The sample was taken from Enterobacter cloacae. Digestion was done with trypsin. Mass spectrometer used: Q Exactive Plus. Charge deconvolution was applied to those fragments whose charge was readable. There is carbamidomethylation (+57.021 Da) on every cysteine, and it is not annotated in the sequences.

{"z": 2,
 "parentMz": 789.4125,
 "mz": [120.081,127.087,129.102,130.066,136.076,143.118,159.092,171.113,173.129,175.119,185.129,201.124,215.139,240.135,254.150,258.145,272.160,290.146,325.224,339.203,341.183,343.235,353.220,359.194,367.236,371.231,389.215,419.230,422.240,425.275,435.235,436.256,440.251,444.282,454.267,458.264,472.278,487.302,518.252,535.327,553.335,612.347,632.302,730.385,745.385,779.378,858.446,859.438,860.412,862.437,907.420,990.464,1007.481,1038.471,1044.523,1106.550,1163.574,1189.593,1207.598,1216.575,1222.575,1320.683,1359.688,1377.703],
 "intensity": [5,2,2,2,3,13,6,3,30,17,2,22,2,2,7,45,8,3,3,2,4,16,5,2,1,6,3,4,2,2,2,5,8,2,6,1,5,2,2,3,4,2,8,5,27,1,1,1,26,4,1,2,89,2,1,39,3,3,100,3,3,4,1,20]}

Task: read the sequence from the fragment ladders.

The neutral mass of the precursor (m/z 789.4125, 2+) is 1576.810 Da.

y series, reading in from the C-terminus, initial value water plus a proton (19.018):
y1 175.119: +156.101 = R
y2 290.146: +115.027 = D
y3 389.215: +99.069 = V
y5 632.302: +243.087 = a gap consistent with D + Q, or E + N, or G + W
y6 745.385: +113.083 = L/I
y7 860.412: +115.027 = D
y8 1007.481: +147.069 = F
y9 1106.550: +99.069 = V
y10 1207.598: +101.048 = T
y11 1320.683: +113.085 = L/I
y12 1377.703: +57.020 = G
What remains between the final y ion and the whole peptide (MH+)? 200.11 = a gap consistent with L/I + S, or T + V

b fragments, read from the N-terminus, starting with one proton (1.007):
b2 201.124: +200.117 = a gap consistent with L/I + S, or T + V
b3 258.145: +57.021 = G
b4 371.231: +113.086 = L/I
b5 472.278: +101.047 = T

Combined: <gap 200.117>GLTVFDL<gap 243.087>VDR. These steps give only the mass of each gap. L is written for L/I.

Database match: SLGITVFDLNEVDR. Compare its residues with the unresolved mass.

- SL: calculated 200.116, observed 200.117
- NE: calculated 243.086, observed 243.087
The whole peptide comes to 1576.810 Da, against 1576.810 measured.

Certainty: secure, 99%
Peak labels:
175.119 y1
290.146 y2
389.215 y3
632.302 y5
745.385 y6
860.412 y7
1007.481 y8
1106.550 y9
1207.598 y10
1320.683 y11
1377.703 y12
201.124 b2
258.145 b3
371.231 b4
472.278 b5
1359.688 y12-H2O
240.135 b3-H2O
353.220 b4-H2O
454.267 b5-H2O
553.335 b6-H2O
173.129 a2
343.235 a4
444.282 a5
143.118 int LG-CO
171.113 int LG
215.139 int IT
254.150 int GIT-H2O
272.160 int GIT
120.081 immonium F